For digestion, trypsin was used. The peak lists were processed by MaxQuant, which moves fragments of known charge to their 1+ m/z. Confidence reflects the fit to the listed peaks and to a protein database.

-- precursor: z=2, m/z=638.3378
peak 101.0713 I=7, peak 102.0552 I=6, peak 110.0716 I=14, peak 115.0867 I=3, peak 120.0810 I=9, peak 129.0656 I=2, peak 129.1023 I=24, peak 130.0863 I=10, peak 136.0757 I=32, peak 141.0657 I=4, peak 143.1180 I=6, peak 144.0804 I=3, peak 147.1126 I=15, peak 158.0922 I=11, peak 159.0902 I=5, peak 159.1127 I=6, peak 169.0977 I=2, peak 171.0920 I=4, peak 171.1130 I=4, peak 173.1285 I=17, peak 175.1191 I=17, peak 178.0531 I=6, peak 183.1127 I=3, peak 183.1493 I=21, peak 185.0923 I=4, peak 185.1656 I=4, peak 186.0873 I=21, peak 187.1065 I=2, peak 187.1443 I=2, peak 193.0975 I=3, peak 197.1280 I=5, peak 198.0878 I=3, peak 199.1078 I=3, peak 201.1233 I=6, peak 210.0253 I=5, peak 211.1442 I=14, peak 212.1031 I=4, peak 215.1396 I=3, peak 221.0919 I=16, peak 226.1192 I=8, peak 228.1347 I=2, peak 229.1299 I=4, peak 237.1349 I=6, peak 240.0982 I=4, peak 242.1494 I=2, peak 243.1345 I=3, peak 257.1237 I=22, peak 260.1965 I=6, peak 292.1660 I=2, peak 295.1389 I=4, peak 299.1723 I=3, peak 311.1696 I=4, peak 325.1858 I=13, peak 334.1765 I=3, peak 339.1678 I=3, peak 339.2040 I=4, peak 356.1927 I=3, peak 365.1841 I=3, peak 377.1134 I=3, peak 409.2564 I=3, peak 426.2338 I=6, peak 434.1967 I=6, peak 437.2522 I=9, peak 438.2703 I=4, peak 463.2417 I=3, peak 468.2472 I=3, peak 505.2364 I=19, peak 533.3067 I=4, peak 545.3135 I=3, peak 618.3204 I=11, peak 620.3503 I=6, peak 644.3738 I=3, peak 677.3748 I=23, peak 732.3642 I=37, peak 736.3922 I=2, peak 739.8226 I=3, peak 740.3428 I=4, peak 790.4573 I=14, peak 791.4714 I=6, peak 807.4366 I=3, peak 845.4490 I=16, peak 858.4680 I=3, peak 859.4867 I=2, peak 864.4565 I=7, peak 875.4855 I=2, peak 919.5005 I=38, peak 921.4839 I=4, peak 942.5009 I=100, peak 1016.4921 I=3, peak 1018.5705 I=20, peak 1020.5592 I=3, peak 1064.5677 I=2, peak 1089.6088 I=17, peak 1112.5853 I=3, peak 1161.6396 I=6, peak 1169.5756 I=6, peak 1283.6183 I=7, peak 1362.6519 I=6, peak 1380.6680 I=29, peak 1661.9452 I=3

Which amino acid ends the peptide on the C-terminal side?
Arginine, written R.

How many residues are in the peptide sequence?
12 residues in total.

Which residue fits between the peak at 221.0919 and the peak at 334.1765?
The residue matching the gap of 113.0846 is leucine or isoleucine (L/I), residue mass 113.0841.

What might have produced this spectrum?
YGLPLNLASGDR [0.99]

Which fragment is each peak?
175.1191	y1
434.1967	y4
505.2364	y5
618.3204	y6
732.3642	y7
845.4490	y8
942.5009	y9
221.0919	b2
334.1765	b3
158.0922	y1-NH3
463.2417	y9-NH3²⁺
193.0975	a2
299.1723	internal NLA
325.1858	internal PLN
438.2703	internal LPLN
136.0757	imm. Y

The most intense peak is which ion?
It is y9 at m/z 942.5009: the last 9 residues (PLNLASGDR), charge 1+.